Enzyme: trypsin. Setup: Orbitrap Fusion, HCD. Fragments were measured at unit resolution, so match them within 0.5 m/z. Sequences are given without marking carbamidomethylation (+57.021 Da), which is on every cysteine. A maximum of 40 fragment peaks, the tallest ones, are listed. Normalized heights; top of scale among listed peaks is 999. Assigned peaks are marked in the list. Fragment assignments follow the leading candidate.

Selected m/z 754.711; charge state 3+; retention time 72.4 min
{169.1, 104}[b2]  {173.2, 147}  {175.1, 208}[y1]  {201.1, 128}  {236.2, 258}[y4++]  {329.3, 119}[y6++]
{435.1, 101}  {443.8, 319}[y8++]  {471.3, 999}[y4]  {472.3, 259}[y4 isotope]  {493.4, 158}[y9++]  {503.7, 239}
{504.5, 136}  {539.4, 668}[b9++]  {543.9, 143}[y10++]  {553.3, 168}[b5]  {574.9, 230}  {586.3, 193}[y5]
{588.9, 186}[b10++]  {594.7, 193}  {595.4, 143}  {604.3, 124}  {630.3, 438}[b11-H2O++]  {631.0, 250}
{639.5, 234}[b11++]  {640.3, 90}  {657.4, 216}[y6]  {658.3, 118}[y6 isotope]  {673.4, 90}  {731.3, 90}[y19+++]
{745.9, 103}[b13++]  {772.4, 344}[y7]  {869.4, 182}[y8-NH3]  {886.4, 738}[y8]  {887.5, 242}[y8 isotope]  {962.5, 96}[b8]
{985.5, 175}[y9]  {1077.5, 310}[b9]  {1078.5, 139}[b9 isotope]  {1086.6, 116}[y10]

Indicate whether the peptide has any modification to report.
No.

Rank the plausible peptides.
APIDRFFDDVTVNDADPAKR
Chance of being right: 99%

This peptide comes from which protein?
Glycine--tRNA ligase beta subunit (glyS, A0ABU5LTZ1, Sphingomonas sanguinis), residues 693 to 712 (not unique: other genes encoding it, 1).

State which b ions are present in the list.
b2, b5, b8, b9, b10, b11 and b13.

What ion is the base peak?
Identity of m/z 471.3: y4 - the last 4 residues (PAKR), charge 1+.